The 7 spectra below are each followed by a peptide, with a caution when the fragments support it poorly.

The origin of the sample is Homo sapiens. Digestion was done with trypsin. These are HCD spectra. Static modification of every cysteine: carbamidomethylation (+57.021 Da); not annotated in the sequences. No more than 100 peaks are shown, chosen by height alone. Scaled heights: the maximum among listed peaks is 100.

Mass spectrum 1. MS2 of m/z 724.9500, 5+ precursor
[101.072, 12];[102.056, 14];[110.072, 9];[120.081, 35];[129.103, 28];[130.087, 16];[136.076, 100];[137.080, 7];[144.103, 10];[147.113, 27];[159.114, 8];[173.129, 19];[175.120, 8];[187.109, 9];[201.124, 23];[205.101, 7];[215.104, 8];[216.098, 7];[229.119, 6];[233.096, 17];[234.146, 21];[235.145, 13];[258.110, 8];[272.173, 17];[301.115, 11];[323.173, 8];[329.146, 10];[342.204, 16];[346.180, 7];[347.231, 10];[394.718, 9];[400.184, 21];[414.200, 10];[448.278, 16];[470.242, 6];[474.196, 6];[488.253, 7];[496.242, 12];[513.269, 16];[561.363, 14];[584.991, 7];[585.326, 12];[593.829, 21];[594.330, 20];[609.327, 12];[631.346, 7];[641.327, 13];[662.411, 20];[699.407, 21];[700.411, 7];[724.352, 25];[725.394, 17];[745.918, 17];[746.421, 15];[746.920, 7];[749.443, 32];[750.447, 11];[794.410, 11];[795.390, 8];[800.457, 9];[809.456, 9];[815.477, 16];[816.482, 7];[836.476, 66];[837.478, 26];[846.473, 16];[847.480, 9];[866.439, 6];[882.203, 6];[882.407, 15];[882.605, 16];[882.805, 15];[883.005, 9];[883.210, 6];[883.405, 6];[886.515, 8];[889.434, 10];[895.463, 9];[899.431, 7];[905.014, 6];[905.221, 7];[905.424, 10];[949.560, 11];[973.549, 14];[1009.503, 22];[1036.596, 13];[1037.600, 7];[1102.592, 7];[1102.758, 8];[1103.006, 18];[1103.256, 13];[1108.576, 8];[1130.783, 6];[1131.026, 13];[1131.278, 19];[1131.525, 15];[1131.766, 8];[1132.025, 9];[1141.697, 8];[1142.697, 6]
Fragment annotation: 147.113 = y(1), 234.146 = y(2), 347.231 = y(3), 448.278 = y(4), 561.363 = y(5), 662.411 = y(6), 749.443 = y(7), 836.476 = y(8), 949.560 = y(9), 1036.596 = y(10), 215.104 = b(2), 329.146 = b(3), 400.184 = b(4), 513.269 = b(5), 641.327 = b(6), 899.431 = b(9), 129.103 = y(1)-H2O, 130.087 = y(1)-NH3, 496.242 = b(5)-NH3, 882.407 = b(9)-NH3, 187.109 = a(2), 301.115 = int(DNA), 414.200 = int(DNAL), 101.072 = imm(Q), 102.056 = imm(E), 136.076 = imm(Y), 137.080 = imm(Y) isotope, 750.447 = y(7) isotope, 837.478 = y(8) isotope, 1037.600 = y(10) isotope
Proposed peptide: VDNALQSGNSQESVTEQDSKDSTYSLSSTLTLSK with an M+1 precursor
P(correct): 0.75
Close rivals: VDNALQSGNSQ[Deamidated]ESVTEQDSKDSTYSLSSTLTLSK (0.05); VDNALQSGNSQESVTEQ[Deamidated]DSKDSTYSLSSTLTLSK (0.05)

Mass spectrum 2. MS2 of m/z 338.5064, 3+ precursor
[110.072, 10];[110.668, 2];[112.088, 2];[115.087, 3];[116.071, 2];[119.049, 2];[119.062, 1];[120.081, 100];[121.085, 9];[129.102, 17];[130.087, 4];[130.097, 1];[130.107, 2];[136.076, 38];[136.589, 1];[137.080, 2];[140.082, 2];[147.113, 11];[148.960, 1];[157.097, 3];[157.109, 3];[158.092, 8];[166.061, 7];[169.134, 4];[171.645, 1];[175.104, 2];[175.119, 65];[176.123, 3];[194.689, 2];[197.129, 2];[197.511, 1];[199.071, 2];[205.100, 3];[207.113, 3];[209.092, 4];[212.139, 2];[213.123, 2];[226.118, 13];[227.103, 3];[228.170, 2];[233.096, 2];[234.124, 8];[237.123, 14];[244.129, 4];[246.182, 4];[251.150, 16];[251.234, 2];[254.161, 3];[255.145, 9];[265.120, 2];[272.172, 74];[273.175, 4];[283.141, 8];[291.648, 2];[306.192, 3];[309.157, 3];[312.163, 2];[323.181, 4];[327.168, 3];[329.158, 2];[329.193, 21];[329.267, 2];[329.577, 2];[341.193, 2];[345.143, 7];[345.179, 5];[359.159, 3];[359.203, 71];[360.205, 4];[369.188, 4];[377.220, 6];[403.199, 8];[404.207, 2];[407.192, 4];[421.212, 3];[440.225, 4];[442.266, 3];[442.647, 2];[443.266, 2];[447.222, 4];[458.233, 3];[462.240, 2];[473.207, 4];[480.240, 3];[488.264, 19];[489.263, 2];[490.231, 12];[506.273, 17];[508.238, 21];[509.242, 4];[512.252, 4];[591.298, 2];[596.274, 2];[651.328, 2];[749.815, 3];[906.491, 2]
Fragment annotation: 175.119 = y(1), 272.172 = y(2), 136.589 = y(2)++, 359.203 = y(3), 506.273 = y(4), 244.129 = b(2), 345.179 = b(3), 508.238 = b(4), 157.109 = y(1)-H2O, 158.092 = y(1)-NH3, 254.161 = y(2)-H2O, 255.145 = y(2)-NH3, 341.193 = y(3)-H2O, 488.264 = y(4)-H2O, 651.328 = y(5)-H2O, 226.118 = b(2)-H2O, 227.103 = b(2)-NH3, 327.168 = b(3)-H2O, 490.231 = b(4)-H2O, 237.123 = int(TY-CO), 265.120 = int(TY), 112.088 = imm(R-NH3), 120.081 = imm(F), 136.076 = imm(Y), 121.085 = imm(F) isotope, 137.080 = imm(Y) isotope, 176.123 = y(1) isotope, 273.175 = y(2) isotope, 360.205 = y(3) isotope, 489.263 = y(4)-H2O isotope, 509.242 = b(4) isotope
Proposed peptide: N[Deamidated]KTYFSPR
P(correct): 0.99
Error: -0.4 ppm

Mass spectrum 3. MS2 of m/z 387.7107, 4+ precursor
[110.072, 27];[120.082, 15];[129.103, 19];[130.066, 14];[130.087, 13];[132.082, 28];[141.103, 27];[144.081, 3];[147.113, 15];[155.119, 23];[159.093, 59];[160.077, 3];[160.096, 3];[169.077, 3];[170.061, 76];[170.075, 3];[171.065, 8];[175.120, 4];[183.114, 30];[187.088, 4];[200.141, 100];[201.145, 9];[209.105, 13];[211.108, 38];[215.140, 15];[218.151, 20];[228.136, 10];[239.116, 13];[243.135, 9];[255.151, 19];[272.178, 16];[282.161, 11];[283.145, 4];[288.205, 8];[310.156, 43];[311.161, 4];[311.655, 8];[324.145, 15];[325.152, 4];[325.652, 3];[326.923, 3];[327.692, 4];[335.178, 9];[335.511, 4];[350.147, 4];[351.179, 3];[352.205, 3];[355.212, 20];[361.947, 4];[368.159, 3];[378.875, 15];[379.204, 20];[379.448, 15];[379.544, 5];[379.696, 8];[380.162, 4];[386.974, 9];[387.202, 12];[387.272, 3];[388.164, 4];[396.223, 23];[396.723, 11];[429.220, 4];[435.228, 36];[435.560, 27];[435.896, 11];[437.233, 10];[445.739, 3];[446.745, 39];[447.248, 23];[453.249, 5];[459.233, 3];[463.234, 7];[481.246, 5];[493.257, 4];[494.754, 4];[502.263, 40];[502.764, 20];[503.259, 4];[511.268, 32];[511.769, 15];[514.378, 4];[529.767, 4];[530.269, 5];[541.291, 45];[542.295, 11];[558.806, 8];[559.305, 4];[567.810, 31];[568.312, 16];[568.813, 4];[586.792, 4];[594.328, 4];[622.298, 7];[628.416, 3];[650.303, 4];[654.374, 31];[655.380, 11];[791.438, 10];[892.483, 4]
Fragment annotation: 147.113 = y(1), 218.151 = y(2), 355.212 = y(3), 541.291 = y(4), 654.374 = y(5), 327.692 = y(5)++, 791.438 = y(6), 396.223 = y(6)++, 892.483 = y(7), 446.745 = y(7)++, 511.268 = y(8)++, 567.810 = y(9)++, 378.875 = y(9)+++, 228.136 = b(2), 129.103 = y(1)-H2O, 130.087 = y(1)-NH3, 502.263 = y(8)-H2O++, 558.806 = y(9)-H2O++, 211.108 = b(2)-NH3, 200.141 = a(2), 209.105 = int(HA), 215.140 = int(LE-CO), 239.116 = int(TH), 243.135 = int(LE), 324.145 = int(WH), 350.147 = int(ETH-H2O), 368.159 = int(ETH), 437.233 = int(HIW), 481.246 = int(LETH), 110.072 = imm(H), 159.093 = imm(W), 160.096 = imm(W) isotope, 201.145 = a(2) isotope, 325.152 = int(WH) isotope, 396.723 = y(6)++ isotope, 447.248 = y(7)++ isotope, 502.764 = y(8)-H2O++ isotope, 511.769 = y(8)++ isotope, 542.295 = y(4) isotope, 559.305 = y(9)-H2O++ isotope, 568.312 = y(9)++ isotope, 568.813 = y(9)++ 2nd isotope, 655.380 = y(5) isotope
Proposed peptide: NIWLETHIWHAK
P(correct): 0.99
Error: +5.9 ppm

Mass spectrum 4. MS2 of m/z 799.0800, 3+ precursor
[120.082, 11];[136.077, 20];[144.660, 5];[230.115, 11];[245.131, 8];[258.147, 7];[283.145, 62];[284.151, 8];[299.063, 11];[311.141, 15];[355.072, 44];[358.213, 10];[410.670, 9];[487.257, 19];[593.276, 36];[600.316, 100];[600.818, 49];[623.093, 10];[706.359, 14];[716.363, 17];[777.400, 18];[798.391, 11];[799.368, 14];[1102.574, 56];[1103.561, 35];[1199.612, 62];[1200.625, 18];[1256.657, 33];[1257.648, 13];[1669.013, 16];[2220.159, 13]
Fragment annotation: 593.276 = y(5), 706.359 = y(6), 777.400 = y(7), 1102.574 = y(10), 1199.612 = y(11), 600.316 = y(11)++, 1256.657 = y(12), 311.141 = b(2), 258.147 = y(2)-H2O, 283.145 = a(2), 230.115 = int(TQ), 245.131 = int(PF), 358.213 = int(PFL), 487.257 = int(PFLE), 716.363 = int(PFLETQ), 120.082 = imm(F), 136.077 = imm(Y), 284.151 = a(2) isotope, 600.818 = y(11)++ isotope, 1200.625 = y(11) isotope
Proposed peptide: FYPFLETQIGPPEVALTTDEK
P(correct): 0.90
Error: +7.8 ppm

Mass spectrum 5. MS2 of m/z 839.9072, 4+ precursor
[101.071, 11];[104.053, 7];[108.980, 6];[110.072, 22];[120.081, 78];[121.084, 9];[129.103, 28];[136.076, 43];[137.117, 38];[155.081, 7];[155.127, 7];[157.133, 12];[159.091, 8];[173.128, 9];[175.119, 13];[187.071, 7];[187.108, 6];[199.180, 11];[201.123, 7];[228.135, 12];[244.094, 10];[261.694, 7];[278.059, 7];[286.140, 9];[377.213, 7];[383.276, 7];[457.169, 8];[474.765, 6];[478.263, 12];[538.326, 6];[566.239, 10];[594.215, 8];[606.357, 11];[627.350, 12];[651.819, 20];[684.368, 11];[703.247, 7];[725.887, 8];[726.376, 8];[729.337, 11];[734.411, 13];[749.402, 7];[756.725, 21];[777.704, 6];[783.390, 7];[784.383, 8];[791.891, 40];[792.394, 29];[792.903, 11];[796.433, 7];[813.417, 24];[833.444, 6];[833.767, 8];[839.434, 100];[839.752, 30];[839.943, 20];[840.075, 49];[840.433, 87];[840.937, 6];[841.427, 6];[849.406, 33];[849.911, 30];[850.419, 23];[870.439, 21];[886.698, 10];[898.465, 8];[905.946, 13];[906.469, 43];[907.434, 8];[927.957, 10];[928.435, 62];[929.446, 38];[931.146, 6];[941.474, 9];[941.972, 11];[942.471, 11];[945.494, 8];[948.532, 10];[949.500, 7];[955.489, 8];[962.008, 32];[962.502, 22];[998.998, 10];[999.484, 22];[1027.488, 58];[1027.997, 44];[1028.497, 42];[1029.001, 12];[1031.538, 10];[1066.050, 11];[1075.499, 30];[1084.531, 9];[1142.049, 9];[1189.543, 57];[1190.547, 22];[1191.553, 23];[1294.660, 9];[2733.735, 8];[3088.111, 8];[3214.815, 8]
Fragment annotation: 175.119 = y(1), 377.213 = y(3), 478.263 = y(4), 606.357 = y(5), 734.411 = y(6), 948.532 = y(8), 1294.660 = y(11), 791.891 = y(14)++, 849.406 = y(15)++, 905.946 = y(16)++, 941.474 = y(17)++, 998.998 = y(18)++, 1027.488 = y(19)++, 383.276 = b(3), 627.350 = b(5), 684.368 = b(6), 813.417 = b(7), 928.435 = b(8), 1075.499 = b(9), 1189.543 = b(10), 651.819 = b(11)++, 783.390 = y(14)-NH3++, 729.337 = b(13)-NH3++, 187.071 = int(GE), 228.135 = int(NL), 244.094 = int(GDA), 286.140 = int(LGD), 101.071 = imm(Q), 104.053 = imm(M), 120.081 = imm(F), 121.084 = imm(F) isotope, 792.394 = y(14)++ isotope, 792.903 = y(14)++ 2nd isotope, 849.911 = y(15)++ isotope, 850.419 = y(15)++ 2nd isotope, 929.446 = b(8) isotope, 941.972 = y(17)++ isotope, 942.471 = y(17)++ 2nd isotope, 1027.997 = y(19)++ isotope, 1028.497 = y(19)++ 2nd isotope, 1029.001 = y(19)++ 3rd isotope, 1190.547 = b(10) isotope, 1191.553 = b(10) 2nd isotope
Proposed peptide: RLLEDGEDFNLGDALDSSNSMQTIQKTTTR with an M+1 precursor
P(correct): 0.90

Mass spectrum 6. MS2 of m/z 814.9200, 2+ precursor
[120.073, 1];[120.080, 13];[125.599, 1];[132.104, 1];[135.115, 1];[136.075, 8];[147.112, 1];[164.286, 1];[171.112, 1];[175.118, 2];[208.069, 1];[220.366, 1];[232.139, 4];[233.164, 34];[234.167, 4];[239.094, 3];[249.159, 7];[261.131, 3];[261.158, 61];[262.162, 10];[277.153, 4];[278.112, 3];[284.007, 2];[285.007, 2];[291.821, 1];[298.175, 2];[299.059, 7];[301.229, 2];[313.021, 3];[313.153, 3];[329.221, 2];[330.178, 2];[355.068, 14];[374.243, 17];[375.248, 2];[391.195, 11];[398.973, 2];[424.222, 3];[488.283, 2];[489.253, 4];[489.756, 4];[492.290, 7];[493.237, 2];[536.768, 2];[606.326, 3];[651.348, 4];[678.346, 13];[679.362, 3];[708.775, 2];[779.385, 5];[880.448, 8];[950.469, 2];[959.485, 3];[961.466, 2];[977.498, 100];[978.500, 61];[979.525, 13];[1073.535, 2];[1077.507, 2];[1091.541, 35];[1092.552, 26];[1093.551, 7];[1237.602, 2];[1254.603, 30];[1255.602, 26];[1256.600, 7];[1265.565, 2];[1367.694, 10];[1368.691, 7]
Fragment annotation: 175.118 = y(1), 232.139 = y(2), 492.290 = y(4), 678.346 = y(6), 880.448 = y(8), 977.498 = y(9), 489.253 = y(9)++, 1091.541 = y(10), 1254.603 = y(11), 1367.694 = y(12), 261.158 = b(2), 374.243 = b(3), 651.348 = b(5), 959.485 = y(9)-H2O, 1073.535 = y(10)-H2O, 233.164 = a(2), 171.112 = int(LG), 249.159 = int(IY-CO), 277.153 = int(IY), 278.112 = int(YN), 391.195 = int(IYN), 424.222 = int(FIY), 120.080 = imm(F), 136.075 = imm(Y), 234.167 = a(2) isotope, 262.162 = b(2) isotope, 375.248 = b(3) isotope, 489.756 = y(9)++ isotope, 978.500 = y(9) isotope, 1092.552 = y(10) isotope, 1093.551 = y(10) 2nd isotope, 1255.602 = y(11) isotope, 1256.600 = y(11) 2nd isotope, 1368.691 = y(12) isotope
Proposed peptide: LFIYNPTTGEFLGR with an M+1 precursor
P(correct): 0.90

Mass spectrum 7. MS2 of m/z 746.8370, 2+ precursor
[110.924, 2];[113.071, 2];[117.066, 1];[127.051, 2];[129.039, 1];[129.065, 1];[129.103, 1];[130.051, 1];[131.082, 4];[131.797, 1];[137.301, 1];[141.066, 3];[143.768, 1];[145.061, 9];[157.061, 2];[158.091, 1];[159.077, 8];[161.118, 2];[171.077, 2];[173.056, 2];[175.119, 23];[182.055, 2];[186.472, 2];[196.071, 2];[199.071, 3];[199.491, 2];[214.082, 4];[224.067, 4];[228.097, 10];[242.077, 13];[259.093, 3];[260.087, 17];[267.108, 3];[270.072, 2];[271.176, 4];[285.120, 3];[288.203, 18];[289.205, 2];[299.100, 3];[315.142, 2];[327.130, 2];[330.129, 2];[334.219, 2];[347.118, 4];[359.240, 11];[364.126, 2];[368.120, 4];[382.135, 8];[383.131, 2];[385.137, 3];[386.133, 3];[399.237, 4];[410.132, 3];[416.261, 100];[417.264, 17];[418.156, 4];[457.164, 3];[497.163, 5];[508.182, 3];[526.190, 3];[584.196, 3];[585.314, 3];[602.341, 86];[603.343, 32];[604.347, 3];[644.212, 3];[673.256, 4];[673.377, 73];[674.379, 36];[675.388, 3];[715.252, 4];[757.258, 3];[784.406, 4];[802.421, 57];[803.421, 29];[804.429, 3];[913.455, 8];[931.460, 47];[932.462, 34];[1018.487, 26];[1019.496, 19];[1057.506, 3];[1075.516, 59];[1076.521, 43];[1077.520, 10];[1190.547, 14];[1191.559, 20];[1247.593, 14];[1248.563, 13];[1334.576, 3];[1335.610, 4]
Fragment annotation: 175.119 = y(1), 288.203 = y(2), 359.240 = y(3), 416.261 = y(4), 602.341 = y(5), 673.377 = y(6), 802.421 = y(7), 931.460 = y(8), 1018.487 = y(9), 1075.516 = y(10), 1190.547 = y(11), 159.077 = b(2), 418.156 = b(5), 158.091 = y(1)-NH3, 271.176 = y(2)-NH3, 399.237 = y(4)-NH3, 585.314 = y(5)-NH3, 784.406 = y(7)-H2O, 913.455 = y(8)-H2O, 1057.506 = y(10)-H2O, 141.066 = b(2)-H2O, 228.097 = b(3)-H2O, 285.120 = b(4)-H2O, 457.164 = b(6)-H2O, 131.082 = a(2), 117.066 = int(SG-CO), 127.051 = int(SG-H2O), 129.065 = int(GA), 145.061 = int(SG), 173.056 = int(GN[Deamidated]), 242.077 = int(SGN[Deamidated]-H2O), 259.093 = int(EE), 260.087 = int(SGN[Deamidated]), 315.142 = int(AWG), 330.129 = int(EEA), 347.118 = int(SSGN[Deamidated]), 289.205 = y(2) isotope, 417.264 = y(4) isotope, 603.343 = y(5) isotope, 604.347 = y(5) 2nd isotope, 674.379 = y(6) isotope, 675.388 = y(6) 2nd isotope, 803.421 = y(7) isotope, 804.429 = y(7) 2nd isotope, 932.462 = y(8) isotope, 1019.496 = y(9) isotope, 1076.521 = y(10) isotope, 1077.520 = y(10) 2nd isotope, 1191.559 = y(11) isotope
Proposed peptide: ASSGN[Deamidated]GSEEAWGALR
P(correct): 0.99
Error: +0.3 ppm